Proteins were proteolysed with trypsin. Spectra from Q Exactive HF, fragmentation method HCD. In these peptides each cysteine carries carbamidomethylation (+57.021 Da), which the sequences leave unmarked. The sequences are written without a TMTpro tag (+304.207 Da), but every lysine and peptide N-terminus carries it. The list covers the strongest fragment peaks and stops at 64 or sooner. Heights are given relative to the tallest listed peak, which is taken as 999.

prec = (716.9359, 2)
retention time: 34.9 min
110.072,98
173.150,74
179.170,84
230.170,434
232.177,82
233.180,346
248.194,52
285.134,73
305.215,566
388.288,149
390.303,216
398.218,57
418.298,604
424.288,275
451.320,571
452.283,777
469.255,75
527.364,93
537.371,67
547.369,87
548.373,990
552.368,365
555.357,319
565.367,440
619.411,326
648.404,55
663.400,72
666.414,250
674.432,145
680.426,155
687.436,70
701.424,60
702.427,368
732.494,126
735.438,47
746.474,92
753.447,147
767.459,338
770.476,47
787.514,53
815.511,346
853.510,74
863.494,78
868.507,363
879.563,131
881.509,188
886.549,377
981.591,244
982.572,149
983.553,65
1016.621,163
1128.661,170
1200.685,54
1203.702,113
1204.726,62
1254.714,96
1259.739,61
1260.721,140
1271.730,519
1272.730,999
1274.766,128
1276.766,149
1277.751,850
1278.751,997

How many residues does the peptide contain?
The peptide is 7 residues long.

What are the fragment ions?
b1 = 452.283; y1 = 451.320; tag ion = 305.215; b2 = 565.367; y2 = 552.368; y5 = 868.507; y4 = 767.459; a1 = 424.288; b3 = 666.414; y6 = 981.591; b5 = 881.509; y3 = 680.426; b4 = 753.447; b5-H2O = 863.494; a5 = 853.510; y3-NH3 = 663.400; a2 = 537.371; b3-H2O = 648.404; b4-H2O = 735.438

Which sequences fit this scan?
FLTSQTK, probability 99%